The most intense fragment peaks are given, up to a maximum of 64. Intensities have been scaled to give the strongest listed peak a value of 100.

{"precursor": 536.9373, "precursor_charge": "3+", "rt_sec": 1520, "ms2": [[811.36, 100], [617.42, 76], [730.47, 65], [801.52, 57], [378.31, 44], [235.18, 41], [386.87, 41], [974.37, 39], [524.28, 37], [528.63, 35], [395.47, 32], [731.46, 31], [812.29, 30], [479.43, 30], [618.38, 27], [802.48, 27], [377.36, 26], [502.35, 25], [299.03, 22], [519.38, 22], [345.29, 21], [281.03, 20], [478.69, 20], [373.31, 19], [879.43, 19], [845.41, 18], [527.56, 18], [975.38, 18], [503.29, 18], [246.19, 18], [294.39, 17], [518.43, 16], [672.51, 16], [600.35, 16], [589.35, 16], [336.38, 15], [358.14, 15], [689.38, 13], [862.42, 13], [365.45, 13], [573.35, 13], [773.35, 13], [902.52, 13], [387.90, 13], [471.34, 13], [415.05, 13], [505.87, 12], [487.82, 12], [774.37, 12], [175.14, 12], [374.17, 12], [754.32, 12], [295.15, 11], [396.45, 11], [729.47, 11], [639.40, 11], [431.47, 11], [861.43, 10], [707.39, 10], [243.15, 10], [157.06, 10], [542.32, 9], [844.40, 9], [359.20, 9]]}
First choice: QEHPNTTAIDNQIK (prob. 0.99)
Modified residues: none; Formula: C67H109N21O25; Cleavages seen: 5 of 13; Order taken from the database: Q1-T6, N11-K14
Matched peaks: b9-18^2 487.82, y4 502.35, y5-17 600.35, y5 617.42, y5 isotope 618.38, b6-18 689.38, b6 707.39, y6 730.47, y6 isotope 731.46, y7 801.52, y7 isotope 802.48, b8-18 861.43, b8 879.43, y8 902.52

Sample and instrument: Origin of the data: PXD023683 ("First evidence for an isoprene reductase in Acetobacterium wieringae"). Experimental condition: organism: enrichment culture (Acetobacterium wieringae and Comamonas sp.); material: cells; medium: H2/bicarbonate minimal medium; treatment: no isoprene; time: 10 days. The enzyme used for digestion was trypsin. For these measurements the instrument was Orbitrap Fusion Lumos and fragmentation was done by HCD. Low-resolution MS/MS; allow 0.5 m/z on fragment masses.